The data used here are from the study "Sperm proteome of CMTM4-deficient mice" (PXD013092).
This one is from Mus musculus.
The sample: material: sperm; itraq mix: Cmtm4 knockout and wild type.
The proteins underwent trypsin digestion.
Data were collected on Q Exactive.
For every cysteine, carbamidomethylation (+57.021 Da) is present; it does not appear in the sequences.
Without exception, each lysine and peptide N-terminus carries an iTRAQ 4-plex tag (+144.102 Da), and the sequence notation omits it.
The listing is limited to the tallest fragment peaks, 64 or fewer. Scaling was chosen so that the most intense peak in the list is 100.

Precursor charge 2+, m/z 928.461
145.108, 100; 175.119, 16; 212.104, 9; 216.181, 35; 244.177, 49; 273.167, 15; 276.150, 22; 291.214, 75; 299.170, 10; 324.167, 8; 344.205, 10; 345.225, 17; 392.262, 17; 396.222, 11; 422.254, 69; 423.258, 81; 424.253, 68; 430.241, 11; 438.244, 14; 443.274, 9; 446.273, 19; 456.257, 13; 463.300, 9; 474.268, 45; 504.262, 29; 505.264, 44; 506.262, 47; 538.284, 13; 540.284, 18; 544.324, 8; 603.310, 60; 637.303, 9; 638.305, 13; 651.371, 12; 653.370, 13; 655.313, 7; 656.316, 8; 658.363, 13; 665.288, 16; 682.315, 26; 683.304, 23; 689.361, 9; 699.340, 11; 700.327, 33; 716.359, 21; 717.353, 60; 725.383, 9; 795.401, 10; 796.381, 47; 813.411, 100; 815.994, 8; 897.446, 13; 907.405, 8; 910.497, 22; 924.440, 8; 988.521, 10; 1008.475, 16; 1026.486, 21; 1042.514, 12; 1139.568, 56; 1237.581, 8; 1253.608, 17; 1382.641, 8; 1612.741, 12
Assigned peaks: 716.359 is y6, 813.411 is y7 +P, 1042.514 is y9 +TQ, 1139.568 is y10 +P, 1253.608 is y11 +N, 1382.641 is y12 +E, 1612.741 is y14 +TE, 244.177 is b1 +V, 345.225 is b2 +T, 474.268 is b3 +E, 603.310 is b4 +E, 717.353 is b5 +N, 795.401 is y7-18, 924.440 is y8-17, 456.257 is b3-18, 699.340 is b5-18, 700.327 is b5-17, 897.446 is b7-18, 1026.486 is b8-17, 216.181 is a1, 446.273 is a3, 689.361 is a5, 212.104 is int. NP, 438.244 is int. PPSR, 682.315 is int. PPSRED, 145.108 is tag ion
Best candidate: VTEENPTQPPSREDL
Reliability: 99%
Modified residues: only the fixed ones
Calculated monoisotopic mass: 1854.9081 Da
Cleavages seen: 8 of 14
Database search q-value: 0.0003
Source protein: Protein disulfide isomerase Creld2 (Creld2, Q9CYA0)
Protein positions: 336-350
Measured neutral mass: 1854.907 Da
Order taken from the database: T7-Q8, P10-L15